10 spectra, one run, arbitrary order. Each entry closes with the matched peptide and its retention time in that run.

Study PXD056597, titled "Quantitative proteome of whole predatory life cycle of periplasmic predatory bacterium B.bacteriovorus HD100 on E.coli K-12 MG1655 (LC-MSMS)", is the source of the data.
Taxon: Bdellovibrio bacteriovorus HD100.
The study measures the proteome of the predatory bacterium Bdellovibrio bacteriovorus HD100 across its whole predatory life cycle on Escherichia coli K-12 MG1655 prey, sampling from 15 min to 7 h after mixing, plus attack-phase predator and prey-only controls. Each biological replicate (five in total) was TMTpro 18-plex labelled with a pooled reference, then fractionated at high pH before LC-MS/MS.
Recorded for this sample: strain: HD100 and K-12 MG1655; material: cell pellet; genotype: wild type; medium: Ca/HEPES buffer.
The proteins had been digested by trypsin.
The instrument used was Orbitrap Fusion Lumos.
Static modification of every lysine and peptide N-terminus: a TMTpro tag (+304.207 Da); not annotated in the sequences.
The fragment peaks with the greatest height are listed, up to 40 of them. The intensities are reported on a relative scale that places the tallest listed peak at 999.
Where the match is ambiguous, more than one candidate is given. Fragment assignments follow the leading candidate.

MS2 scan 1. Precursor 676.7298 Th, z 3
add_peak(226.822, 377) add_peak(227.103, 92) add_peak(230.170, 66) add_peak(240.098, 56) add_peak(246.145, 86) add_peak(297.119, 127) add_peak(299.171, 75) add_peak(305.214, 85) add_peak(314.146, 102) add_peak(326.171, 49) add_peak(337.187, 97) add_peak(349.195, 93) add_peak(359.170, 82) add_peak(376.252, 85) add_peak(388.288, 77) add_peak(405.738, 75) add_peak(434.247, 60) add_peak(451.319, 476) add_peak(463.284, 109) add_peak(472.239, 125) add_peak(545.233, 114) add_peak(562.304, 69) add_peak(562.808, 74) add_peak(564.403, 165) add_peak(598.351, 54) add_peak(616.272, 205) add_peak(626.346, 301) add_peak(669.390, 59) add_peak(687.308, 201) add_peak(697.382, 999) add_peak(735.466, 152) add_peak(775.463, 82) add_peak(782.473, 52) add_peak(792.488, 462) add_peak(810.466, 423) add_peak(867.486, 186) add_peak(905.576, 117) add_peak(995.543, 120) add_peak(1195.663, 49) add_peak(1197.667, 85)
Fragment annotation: 299.171 (internal IGQ); 305.214 (tag ion); 314.146 (internal GQQ); 376.252 (b1); 451.319 (y1); 463.284 (b2); 564.403 (y2); 598.351 (a3); 626.346 (b3); 669.390 (a4); 697.382 (b4); 735.466 (y4); 775.463 (y5-NH3); 782.473 (a5); 792.488 (y5); 810.466 (b5); 867.486 (b6); 905.576 (y6); 995.543 (b7)
What it could be: {"ASYAIGQQIGGNLK": 0.99}
Eluted at 67.1 min

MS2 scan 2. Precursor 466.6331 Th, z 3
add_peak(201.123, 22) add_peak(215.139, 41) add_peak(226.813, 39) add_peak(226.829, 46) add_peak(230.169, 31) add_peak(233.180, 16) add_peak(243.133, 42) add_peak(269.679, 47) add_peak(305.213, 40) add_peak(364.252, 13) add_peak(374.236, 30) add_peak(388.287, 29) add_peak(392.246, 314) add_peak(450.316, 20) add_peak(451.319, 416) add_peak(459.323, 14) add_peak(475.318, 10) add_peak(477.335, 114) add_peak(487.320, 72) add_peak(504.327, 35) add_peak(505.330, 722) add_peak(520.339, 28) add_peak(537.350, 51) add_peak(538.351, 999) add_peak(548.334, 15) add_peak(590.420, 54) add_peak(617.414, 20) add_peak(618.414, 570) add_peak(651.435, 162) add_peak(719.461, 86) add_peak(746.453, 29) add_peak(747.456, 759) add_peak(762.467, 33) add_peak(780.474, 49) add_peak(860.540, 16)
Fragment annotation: 201.123 (internal IS); 215.139 (internal LE-CO); 243.133 (internal LE); 269.679 (y2(2+)); 305.213 (tag ion); 364.252 (a1); 392.246 (b1); 451.319 (y1); 477.335 (a2); 487.320 (b2-H2O); 505.330 (b2); 520.339 (y2-H2O); 538.351 (y2); 590.420 (a3); 618.414 (b3); 651.435 (y3); 719.461 (a4); 747.456 (b4); 762.467 (y4-H2O); 780.474 (y4); 860.540 (b5)
What it could be: {"SILEISK": 0.85, "SILELSK": 0.10}
Eluted at 69.9 min

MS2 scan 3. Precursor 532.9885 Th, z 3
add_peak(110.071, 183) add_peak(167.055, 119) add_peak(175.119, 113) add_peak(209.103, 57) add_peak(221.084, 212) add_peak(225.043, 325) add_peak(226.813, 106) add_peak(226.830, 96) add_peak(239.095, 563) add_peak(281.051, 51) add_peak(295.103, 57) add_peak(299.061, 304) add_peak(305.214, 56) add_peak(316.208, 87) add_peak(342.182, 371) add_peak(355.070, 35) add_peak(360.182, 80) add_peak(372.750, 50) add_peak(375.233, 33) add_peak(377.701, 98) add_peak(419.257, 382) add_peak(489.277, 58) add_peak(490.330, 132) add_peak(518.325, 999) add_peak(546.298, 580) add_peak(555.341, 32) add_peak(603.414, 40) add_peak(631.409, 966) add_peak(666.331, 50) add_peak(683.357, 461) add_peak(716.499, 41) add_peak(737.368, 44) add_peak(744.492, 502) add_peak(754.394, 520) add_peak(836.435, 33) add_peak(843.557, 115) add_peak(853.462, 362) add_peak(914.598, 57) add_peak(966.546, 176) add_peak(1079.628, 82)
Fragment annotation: 110.071 (immonium H); 175.119 (y1); 209.103 (internal AH); 305.214 (tag ion); 342.182 (y6(2+)); 375.233 (y3); 377.701 (y7(2+)); 419.257 (b1); 489.277 (y4); 490.330 (a2); 518.325 (b2); 546.298 (y5); 603.414 (a3); 631.409 (b3); 666.331 (y6-NH3); 683.357 (y6); 716.499 (a4); 737.368 (y7-NH3); 744.492 (b4); 754.394 (y7); 836.435 (y8-NH3); 843.557 (b5); 853.462 (y8); 914.598 (b6); 966.546 (y9); 1079.628 (y10)
What it could be: {"NVLIVAHGNSLR": 0.99}
Eluted at 55.4 min

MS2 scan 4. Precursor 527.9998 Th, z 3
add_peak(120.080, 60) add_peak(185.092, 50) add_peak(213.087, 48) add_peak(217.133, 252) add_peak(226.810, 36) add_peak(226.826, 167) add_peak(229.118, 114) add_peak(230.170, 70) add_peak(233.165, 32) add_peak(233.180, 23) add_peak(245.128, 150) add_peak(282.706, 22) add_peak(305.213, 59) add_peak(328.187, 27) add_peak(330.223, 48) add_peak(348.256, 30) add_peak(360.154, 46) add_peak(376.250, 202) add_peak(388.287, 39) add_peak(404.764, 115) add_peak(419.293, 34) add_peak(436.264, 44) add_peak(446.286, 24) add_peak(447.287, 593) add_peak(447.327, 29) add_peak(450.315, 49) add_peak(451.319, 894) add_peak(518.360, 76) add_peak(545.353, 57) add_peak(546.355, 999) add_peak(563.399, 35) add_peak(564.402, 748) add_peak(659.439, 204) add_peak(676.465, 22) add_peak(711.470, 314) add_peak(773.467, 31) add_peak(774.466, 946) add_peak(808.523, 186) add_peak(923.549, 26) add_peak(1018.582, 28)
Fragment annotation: 120.080 (immonium F); 185.092 (internal DP-CO); 213.087 (internal DP); 217.133 (internal PF-CO); 229.118 (internal ID); 245.128 (internal PF); 282.706 (y2(2+)); 305.213 (tag ion); 328.187 (internal VID); 348.256 (a1); 360.154 (internal DPF); 376.250 (b1); 404.764 (y4(2+)); 419.293 (a2); 447.287 (b2); 451.319 (y1); 518.360 (a3); 546.355 (b3); 564.402 (y2); 659.439 (b4); 711.470 (y3); 774.466 (b5); 808.523 (y4); 923.549 (y5); 1018.582 (b7)
What it could be: {"AAVIDPFLK": 0.99}
Eluted at 83.8 min

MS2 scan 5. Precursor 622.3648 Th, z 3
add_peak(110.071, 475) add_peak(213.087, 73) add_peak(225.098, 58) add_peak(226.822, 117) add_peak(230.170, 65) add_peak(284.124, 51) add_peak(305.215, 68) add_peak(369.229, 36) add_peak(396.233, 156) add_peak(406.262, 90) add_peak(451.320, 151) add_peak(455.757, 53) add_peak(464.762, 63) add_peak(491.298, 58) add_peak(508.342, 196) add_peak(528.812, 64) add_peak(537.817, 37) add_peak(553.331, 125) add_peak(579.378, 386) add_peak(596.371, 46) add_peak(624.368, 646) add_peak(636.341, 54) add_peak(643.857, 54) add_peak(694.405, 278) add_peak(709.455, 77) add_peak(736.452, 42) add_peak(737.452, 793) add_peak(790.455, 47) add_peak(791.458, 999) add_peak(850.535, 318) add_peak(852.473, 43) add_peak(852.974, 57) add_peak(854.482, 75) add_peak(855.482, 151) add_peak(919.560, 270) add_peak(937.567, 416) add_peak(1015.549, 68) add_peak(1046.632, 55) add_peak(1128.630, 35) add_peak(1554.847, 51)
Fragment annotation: 110.071 (immonium H); 213.087 (internal PD); 225.098 (internal SH); 284.124 (internal PDA); 305.215 (tag ion); 396.233 (y5(2+)); 406.262 (b1); 451.320 (y1); 455.757 (y6-H2O(2+)); 464.762 (y6(2+)); 508.342 (y2); 528.812 (b7-H2O(2+)); 537.817 (b7(2+)); 553.331 (b2); 579.378 (y3); 596.371 (a3); 624.368 (b3); 643.857 (b9(2+)); 694.405 (y4); 709.455 (a4); 737.452 (b4); 791.458 (y5); 850.535 (b5); 919.560 (b6-H2O); 937.567 (b6); 1015.549 (y7); 1128.630 (y8)
What it could be: {"TFAIISHPDAGK": 0.99}
Eluted at 62.6 min

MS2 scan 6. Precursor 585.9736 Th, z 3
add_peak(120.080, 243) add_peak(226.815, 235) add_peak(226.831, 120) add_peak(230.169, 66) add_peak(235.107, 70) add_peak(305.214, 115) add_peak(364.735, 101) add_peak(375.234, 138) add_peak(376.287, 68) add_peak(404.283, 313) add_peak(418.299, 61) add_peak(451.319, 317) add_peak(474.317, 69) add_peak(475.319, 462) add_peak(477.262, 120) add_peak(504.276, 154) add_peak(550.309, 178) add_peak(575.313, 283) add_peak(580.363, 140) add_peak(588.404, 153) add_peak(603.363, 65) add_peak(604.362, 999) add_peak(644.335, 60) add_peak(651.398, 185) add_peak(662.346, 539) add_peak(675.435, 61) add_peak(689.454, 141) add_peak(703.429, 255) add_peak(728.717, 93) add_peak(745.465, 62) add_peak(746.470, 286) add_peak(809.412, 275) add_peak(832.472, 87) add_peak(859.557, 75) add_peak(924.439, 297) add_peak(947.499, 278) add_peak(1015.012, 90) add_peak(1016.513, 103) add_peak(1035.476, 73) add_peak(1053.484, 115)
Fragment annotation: 120.080 (immonium F); 235.107 (internal FS); 305.214 (tag ion); 375.234 (y3); 376.287 (a1); 404.283 (b1); 475.319 (b2); 504.276 (y4); 575.313 (y5); 604.362 (b3); 644.335 (y6-H2O); 662.346 (y6); 675.435 (a4); 703.429 (b4); 809.412 (y7); 832.472 (b5); 924.439 (y8); 947.499 (b6); 1035.476 (y9-H2O); 1053.484 (y9)
What it could be: {"VAEVEDFSAESIR": 0.99}
Apparently also in the isolation window: VALTGLTM[Oxidation]AEK/3 at m/z 586.68, with 451.319 (y1); 580.363 (y2); 588.404 (b3); 651.398 (y3); 689.454 (b4); 746.470 (b5); 859.557 (b6)
Eluted at 68.8 min

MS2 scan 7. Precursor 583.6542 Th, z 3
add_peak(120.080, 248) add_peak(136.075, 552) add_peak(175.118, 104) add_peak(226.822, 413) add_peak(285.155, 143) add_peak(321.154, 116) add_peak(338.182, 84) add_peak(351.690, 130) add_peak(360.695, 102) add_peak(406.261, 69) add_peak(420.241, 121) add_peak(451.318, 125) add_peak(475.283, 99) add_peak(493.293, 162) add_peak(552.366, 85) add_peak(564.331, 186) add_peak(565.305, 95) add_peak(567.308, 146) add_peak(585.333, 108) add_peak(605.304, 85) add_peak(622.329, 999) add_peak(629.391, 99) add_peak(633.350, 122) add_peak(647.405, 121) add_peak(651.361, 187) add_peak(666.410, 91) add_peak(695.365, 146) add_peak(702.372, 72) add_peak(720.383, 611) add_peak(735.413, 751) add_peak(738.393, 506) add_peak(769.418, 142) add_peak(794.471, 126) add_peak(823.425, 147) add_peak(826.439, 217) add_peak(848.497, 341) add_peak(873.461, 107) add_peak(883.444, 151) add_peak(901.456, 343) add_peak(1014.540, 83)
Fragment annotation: 136.075 (immonium Y); 175.118 (y1); 285.155 (internal LGN); 321.154 (y2-NH3); 338.182 (y2); 406.261 (b1); 475.283 (b2-H2O); 493.293 (b2); 564.331 (b3); 565.305 (y4); 605.304 (y5-NH3); 622.329 (y5); 633.350 (b4-H2O); 651.361 (b4); 720.383 (b5-H2O); 735.413 (y6); 738.393 (b5); 848.497 (y7); 873.461 (a6); 883.444 (b6-H2O); 901.456 (b6); 1014.540 (b7)
What it could be: {"TSASSYLLGNLYR": 0.99}
Eluted at 76.4 min

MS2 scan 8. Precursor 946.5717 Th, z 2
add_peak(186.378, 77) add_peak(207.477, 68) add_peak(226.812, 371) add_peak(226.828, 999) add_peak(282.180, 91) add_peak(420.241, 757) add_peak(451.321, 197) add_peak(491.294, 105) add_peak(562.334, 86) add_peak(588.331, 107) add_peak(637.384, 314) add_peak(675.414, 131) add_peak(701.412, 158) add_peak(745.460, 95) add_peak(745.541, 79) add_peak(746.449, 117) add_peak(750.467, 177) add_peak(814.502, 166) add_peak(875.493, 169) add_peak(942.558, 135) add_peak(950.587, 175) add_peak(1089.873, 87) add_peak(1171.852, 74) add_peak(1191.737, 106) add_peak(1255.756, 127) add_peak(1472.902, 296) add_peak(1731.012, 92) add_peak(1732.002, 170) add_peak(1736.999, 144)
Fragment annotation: 282.180 (internal PAL); 420.241 (b1); 451.321 (y1); 588.331 (b3); 637.384 (y3); 701.412 (b4); 750.467 (y4); 814.502 (b5); 942.558 (b6); 950.587 (y6); 1191.737 (y8); 1255.756 (b9); 1472.902 (y11)
What it could be: {"DPALIQSLLGEK": 0.99}
Eluted at 87.4 min

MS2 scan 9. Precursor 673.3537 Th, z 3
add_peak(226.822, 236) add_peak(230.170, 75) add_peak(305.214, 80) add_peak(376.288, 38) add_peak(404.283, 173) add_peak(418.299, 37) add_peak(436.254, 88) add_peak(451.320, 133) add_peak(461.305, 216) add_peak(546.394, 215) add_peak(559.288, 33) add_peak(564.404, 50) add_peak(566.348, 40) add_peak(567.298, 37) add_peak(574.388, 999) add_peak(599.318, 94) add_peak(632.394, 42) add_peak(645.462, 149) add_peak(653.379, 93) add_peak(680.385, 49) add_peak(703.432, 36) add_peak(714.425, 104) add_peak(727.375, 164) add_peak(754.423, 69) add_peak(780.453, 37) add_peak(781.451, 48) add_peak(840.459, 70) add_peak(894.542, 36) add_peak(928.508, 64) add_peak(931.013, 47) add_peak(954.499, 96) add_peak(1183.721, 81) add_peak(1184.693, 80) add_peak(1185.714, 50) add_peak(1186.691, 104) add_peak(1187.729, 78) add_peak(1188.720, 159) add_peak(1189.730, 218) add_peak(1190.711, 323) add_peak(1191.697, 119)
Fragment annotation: 305.214 (tag ion); 436.254 (b1); 451.320 (y1); 566.348 (y2); 599.318 (b2); 653.379 (y3); 727.375 (b3); 754.423 (y4); 840.459 (b4); 954.499 (b5)
What it could be: {"MYQINYFTSDK": 0.99}
Eluted at 76.2 min

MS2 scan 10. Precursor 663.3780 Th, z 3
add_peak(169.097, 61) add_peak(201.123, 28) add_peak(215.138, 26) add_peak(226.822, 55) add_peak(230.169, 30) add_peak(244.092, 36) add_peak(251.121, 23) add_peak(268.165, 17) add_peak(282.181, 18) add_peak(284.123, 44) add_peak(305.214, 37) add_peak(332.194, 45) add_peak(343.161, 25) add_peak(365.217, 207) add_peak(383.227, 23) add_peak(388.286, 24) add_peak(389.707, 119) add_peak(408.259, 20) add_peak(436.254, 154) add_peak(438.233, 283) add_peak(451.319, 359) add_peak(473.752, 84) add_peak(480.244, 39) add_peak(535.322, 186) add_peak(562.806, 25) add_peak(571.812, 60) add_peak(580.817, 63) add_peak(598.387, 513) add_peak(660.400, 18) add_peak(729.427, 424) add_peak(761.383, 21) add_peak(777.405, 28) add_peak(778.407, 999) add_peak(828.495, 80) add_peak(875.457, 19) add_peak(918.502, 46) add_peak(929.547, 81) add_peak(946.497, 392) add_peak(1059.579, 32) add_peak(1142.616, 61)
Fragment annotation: 169.097 (internal PA); 201.123 (internal TV); 215.138 (internal IT); 244.092 (internal QD); 282.181 (internal PAI); 284.123 (internal DPA); 305.214 (tag ion); 343.161 (internal VQD); 365.217 (y3(2+)); 383.227 (internal PAIT); 408.259 (a1); 436.254 (b1); 451.319 (y1); 535.322 (b2); 598.387 (y2); 729.427 (y3); 761.383 (b4-NH3); 778.407 (b4); 828.495 (y4); 875.457 (b5); 918.502 (a6); 929.547 (y5); 946.497 (b6); 1059.579 (b7); 1142.616 (b8-H2O)
What it could be: {"MVQDPAITVMFK": 0.99}
Eluted at 85.5 min